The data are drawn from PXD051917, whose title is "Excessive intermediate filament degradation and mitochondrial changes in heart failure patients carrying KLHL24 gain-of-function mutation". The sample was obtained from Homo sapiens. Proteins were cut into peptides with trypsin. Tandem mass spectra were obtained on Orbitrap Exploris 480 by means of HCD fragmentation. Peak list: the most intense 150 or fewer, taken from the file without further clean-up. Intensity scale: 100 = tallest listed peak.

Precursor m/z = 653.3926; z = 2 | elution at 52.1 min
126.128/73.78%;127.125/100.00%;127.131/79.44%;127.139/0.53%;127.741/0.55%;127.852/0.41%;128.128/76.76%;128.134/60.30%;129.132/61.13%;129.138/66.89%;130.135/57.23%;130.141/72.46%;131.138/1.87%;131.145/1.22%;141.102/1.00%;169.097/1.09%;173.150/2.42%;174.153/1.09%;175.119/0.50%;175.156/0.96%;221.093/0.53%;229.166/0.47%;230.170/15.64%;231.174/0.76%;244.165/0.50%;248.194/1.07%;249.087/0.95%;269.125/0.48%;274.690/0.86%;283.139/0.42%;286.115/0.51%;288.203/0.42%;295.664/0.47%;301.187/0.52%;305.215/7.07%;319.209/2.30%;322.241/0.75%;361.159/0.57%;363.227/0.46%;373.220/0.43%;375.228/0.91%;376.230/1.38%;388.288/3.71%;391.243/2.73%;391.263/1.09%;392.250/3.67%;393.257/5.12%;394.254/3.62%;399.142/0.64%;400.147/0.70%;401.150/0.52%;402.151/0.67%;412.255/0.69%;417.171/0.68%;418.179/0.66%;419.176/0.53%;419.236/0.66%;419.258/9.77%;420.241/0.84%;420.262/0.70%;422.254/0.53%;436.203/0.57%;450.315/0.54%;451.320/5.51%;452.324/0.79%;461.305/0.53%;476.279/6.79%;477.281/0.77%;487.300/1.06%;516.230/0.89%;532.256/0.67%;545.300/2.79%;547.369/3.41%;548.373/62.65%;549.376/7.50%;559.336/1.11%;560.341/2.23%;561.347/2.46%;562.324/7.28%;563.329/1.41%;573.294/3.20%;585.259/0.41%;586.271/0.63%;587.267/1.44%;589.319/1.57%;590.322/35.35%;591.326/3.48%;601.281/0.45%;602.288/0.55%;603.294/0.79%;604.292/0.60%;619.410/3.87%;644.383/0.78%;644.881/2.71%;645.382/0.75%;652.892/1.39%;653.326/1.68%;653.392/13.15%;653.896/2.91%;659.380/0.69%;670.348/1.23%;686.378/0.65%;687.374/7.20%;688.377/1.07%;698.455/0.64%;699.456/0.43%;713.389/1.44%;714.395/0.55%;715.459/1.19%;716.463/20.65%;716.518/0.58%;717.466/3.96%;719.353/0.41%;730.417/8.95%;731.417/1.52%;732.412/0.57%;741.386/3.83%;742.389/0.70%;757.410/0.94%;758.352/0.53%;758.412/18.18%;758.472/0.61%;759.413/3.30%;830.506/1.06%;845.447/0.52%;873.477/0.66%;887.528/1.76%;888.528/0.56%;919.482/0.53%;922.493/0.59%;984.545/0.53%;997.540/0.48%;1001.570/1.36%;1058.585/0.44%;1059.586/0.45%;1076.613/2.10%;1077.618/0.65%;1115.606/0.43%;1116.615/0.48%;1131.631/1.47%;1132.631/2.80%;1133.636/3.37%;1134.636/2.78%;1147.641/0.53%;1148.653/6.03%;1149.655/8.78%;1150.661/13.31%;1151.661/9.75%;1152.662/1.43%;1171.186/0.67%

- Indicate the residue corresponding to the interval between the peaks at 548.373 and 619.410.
  The two peaks differ by 71.037; this matches alanine (A), residue mass 71.037.

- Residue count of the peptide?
  Number of residues: 7.

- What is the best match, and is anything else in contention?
  - (+304.21)-NGNPAPK(+304.21), probability 0.99

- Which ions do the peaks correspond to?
  451.320 [y1+], 548.373 [y2+], 619.410 [y3+], 716.463 [y4+], 830.506 [y5+], 887.528 [y6+], 419.258 [b1+], 476.279 [b2+], 590.322 [b3+], 687.374 [b4+], 758.412 [b5+], 698.455 [y4-H2O+], 573.294 [b3-NH3+], 670.348 [b4-NH3+], 741.386 [b5-NH3+], 391.263 [a1+], 562.324 [a3+], 659.380 [a4+], 730.417 [a5+], 644.383 [precursor-H2O++], 644.881 [precursor-NH3++], 653.392 [precursor++], 141.102 [internal PA-CO], 169.097 [internal PA], 269.125 [internal GNP], 283.139 [internal NPA], 305.215 [tag ion], 126.128 [tag reporter], 127.125 [tag reporter], 127.131 [tag reporter], 127.139 [tag reporter], 128.128 [tag reporter], 128.134 [tag reporter], 129.132 [tag reporter], 129.138 [tag reporter], 130.135 [tag reporter], 130.141 [tag reporter], 131.138 [tag reporter], 131.145 [tag reporter], 420.262 [b1+ iso1], 452.324 [y1+ iso1], 477.281 [b2+ iso1], 549.376 [y2+ iso1], 563.329 [a3+ iso1], 591.326 [b3+ iso1], 645.382 [precursor-NH3++ iso1], 653.896 [precursor++ iso1], 688.377 [b4+ iso1], 699.456 [y4-H2O+ iso1], 717.466 [y4+ iso1], 731.417 [a5+ iso1], 742.389 [b5-NH3+ iso1], 759.413 [b5+ iso1], 888.528 [y6+ iso1]

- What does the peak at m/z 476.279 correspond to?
  The signal at m/z 476.279 is annotated b2+: the first 2 residues (NG), charge 1+.